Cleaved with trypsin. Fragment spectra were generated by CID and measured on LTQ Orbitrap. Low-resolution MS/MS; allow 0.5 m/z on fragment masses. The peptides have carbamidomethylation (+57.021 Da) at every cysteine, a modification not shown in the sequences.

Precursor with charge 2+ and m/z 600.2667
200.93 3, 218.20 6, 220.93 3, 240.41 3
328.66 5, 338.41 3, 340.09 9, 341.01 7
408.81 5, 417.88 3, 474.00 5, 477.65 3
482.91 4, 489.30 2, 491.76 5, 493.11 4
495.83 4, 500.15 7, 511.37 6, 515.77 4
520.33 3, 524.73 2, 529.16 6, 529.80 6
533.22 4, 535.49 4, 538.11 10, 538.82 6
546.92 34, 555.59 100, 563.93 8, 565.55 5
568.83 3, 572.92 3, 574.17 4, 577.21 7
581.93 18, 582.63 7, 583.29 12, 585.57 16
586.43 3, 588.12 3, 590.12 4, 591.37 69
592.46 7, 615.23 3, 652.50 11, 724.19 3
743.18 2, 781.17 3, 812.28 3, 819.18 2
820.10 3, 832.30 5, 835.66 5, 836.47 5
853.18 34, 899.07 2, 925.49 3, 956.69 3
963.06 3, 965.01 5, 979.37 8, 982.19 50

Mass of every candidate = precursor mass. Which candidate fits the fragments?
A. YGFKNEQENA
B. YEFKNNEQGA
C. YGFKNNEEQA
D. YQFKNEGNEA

Answer C: YGFKNNEEQA.

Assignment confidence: probable, 90%
Fragment annotation:
m/z 200.93: y2-17
m/z 218.20: y2
m/z 220.93: b2
m/z 340.09: a3
m/z 555.59: b9^2+
m/z 590.12: y5
m/z 591.37: precursor-18^2+
m/z 724.19: b6
m/z 832.30: y7
m/z 853.18: b7
m/z 979.37: y8
m/z 982.19: b8